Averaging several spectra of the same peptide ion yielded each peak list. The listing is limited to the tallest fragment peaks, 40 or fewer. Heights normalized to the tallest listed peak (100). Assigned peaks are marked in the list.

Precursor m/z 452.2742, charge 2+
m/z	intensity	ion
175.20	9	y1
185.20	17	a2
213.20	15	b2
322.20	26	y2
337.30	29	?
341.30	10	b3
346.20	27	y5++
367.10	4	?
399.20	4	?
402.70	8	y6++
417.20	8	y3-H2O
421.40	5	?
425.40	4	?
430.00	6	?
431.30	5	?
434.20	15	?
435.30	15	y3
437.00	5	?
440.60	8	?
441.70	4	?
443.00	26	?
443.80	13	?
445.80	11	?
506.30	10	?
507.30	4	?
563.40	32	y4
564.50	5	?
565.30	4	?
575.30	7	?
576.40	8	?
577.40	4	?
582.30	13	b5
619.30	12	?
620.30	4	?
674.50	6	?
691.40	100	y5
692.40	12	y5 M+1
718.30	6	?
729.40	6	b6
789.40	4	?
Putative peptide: VIQQIFR (almost certain, 99%)
Modifications: none
Chemical formula: C42H70N12O10
Matched intensity: 58%
Bond coverage: 6 of 6
Source protein: Maintenance of ploidy protein mob1 (mob1, O94360)
Residues: 145-151
Stretches of unproven order: none

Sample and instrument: In terms of species, the sample is from Schizosaccharomyces pombe. Fragment ions were generated by CID. Expect fragment mass errors of up to 0.5 m/z.